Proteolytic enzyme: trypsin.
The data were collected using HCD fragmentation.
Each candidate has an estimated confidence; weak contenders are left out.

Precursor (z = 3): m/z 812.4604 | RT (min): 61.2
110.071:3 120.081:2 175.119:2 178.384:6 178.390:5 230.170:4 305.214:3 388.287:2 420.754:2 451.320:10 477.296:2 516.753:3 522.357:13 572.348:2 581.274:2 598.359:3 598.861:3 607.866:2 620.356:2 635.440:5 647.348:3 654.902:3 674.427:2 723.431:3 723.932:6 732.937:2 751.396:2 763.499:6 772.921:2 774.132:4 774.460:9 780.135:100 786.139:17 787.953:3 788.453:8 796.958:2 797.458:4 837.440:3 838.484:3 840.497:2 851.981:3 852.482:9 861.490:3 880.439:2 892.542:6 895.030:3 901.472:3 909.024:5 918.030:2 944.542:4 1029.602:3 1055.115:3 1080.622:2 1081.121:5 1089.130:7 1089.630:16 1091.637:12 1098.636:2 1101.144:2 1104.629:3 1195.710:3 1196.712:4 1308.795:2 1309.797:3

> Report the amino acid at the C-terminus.
That is lysine (K).

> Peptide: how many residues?
Peptide length = 15 residues.

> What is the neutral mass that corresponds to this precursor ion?
2434.359 Da. Working: subtract the proton mass 1.00728 from the m/z, then multiply by 3.

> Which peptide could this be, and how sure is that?
[TMTpro]-VNRPS[Phospho]LLEIHEQLAK[TMTpro] [high]

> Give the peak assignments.
110.071 (immonium H), 305.214 (whole tag), 420.754 (b5-H3PO4²⁺), 451.320 (y1), 477.296 (b6-H3PO4²⁺), 522.357 (y2), 598.359 (b8-H3PO4²⁺), 598.861 (b8-H3PO4²⁺+i), 635.440 (y3), 647.348 (b8²⁺), 654.902 (b9-H3PO4²⁺), 674.427 (b3), 723.431 (b10-H3PO4²⁺), 723.932 (b10-H3PO4²⁺+i), 763.499 (y4), 787.953 (b11-H3PO4²⁺), 840.497 (b5-H3PO4), 851.981 (b12-H3PO4²⁺), 892.542 (y5), 1029.602 (y6), 1195.710 (b8-H3PO4), 1196.712 (b8-H3PO4+i), 1308.795 (b9-H3PO4), 1309.797 (b9-H3PO4+i)

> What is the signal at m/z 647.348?
You are looking at b8²⁺ at m/z 647.348, which corresponds to the first 8 residues (VNRPSLLE), charge 2+.

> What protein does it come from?
Solute carrier family 12 member 1 (Slc12a1, P55014), residues 122 to 136.

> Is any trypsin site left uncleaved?
Missed sites: 0.

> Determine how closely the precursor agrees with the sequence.
The computed m/z is 812.4604; the error is therefore 0.0 ppm.